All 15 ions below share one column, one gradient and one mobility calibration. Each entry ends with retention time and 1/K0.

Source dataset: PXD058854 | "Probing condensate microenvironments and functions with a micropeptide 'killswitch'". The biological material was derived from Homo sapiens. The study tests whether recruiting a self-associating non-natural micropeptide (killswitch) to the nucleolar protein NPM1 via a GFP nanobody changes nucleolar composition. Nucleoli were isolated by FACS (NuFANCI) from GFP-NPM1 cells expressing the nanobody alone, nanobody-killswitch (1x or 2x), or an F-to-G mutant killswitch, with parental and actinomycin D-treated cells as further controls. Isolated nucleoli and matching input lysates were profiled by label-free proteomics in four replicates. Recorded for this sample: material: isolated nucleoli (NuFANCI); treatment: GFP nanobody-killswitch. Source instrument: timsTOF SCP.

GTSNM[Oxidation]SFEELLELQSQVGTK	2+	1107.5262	48.2	1.228
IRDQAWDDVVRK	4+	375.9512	22.9	0.697
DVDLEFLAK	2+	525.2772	43.0	0.838
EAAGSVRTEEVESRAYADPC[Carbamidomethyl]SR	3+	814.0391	19.9	0.989
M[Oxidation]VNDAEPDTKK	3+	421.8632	10.8	0.715
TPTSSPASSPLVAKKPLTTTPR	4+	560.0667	24.0	0.894
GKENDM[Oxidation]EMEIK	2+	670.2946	19.9	0.950
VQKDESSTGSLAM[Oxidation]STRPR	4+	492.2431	12.9	0.812
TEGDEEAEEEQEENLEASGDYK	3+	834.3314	23.8	0.932
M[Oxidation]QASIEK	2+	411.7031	13.4	0.771
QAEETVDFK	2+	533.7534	19.5	0.849
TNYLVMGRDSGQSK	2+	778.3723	21.7	1.069
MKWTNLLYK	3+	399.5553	37.2	0.687
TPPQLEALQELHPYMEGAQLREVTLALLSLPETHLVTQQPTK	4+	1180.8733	62.7	1.328
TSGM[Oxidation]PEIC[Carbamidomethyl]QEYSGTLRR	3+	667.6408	24.6	0.919